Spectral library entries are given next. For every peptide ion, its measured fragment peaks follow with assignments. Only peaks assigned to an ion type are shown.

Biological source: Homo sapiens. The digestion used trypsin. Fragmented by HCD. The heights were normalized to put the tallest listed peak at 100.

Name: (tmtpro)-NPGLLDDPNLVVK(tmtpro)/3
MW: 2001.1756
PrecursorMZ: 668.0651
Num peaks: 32
155.081 9 internal PG
184.108 11 internal PN-CO
185.092 5 internal DP-CO
200.139 3 internal NL-CO
201.123 3 internal LD-CO
212.103 56 internal PN
213.087 7 internal DP
228.134 3 internal NL
229.118 4 internal LD
268.165 4 internal PGL
305.215 18 whole tag
325.187 21 internal PNL
327.129 8 internal DPN
344.145 7 internal LDD
391.263 6 a1
419.258 63 b1
424.254 3 internal PNLV
451.321 72 y1
496.278 5 internal PGLLD
550.389 100 y2
573.332 37 b3
611.301 14 internal PGLLDD
649.457 40 y3
658.420 13 a4
686.415 64 b4
762.546 6 y4
799.500 19 b5
914.528 19 b6
973.633 3 y6
1012.536 3 b7-NH3
1029.554 59 b7
1240.643 6 b9
Posterior probability: 99%

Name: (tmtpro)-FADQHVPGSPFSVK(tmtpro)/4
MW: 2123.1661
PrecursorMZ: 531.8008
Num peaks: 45
110.071 79 imm(H)
120.081 10 imm(F)
155.081 5 internal PG
157.097 2 internal SP-CO
159.113 21 internal SV-CO
167.082 2 internal SP-H2O
169.097 2 internal SV-H2O
185.092 2 internal SP
187.108 3 internal SV
217.134 10 internal PF-CO
224.103 5 internal PGS-H2O
237.135 3 internal HV
242.113 13 internal PGS
245.128 5 internal PF
266.125 3 internal QH
275.698 3 y2^2
305.215 10 whole tag
314.149 11 internal SPF-H2O
332.161 5 internal SPF
339.166 2 internal PGSP
341.182 2 internal VPGS
365.193 4 internal QHV
432.270 2 y5-H2O^2
443.232 3 b5-H2O^2
443.726 3 b5-NH3^2
451.321 100 y1
452.237 93 b5^2
452.282 6 b1
486.235 3 internal PGSPF
492.765 2 b6-H2O^2
501.771 61 b6^2
523.320 4 b2
550.389 23 y2
578.807 9 b8^2
613.318 19 b9-H2O^2
622.323 11 b9^2
637.421 31 y3
638.347 29 b3
738.411 4 a4
766.406 74 b4
784.490 4 y4
875.470 8 a5
903.465 30 b5
974.539 5 a6
1002.534 20 b6
Posterior probability: 99%

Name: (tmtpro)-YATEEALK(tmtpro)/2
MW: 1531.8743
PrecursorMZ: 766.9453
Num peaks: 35
136.075 2 imm(Y)
305.215 42 whole tag
330.129 3 internal EEA
360.139 4 internal TEE
431.176 7 internal ATEE
440.283 36 a1
451.321 88 y1
468.278 85 b1
511.322 6 a2
539.315 50 b2
564.404 49 y2
612.367 4 a3
622.349 4 b3-H2O
635.441 47 y3
640.363 32 b3
741.409 8 a4
746.472 5 y4-H2O
751.392 8 b4-H2O
757.941 7 p-H2O^2
764.484 29 y4
769.405 46 b4
870.454 17 a5
875.517 4 y5-H2O
880.442 3 b5-H2O
893.526 21 y5
898.447 90 b5
941.488 10 a6
951.469 3 b6-H2O
969.484 100 b6
976.570 3 y6-H2O
994.572 31 y6
1047.600 3 y7-H2O
1054.573 8 a7
1065.610 36 y7
1082.567 50 b7
Posterior probability: 99%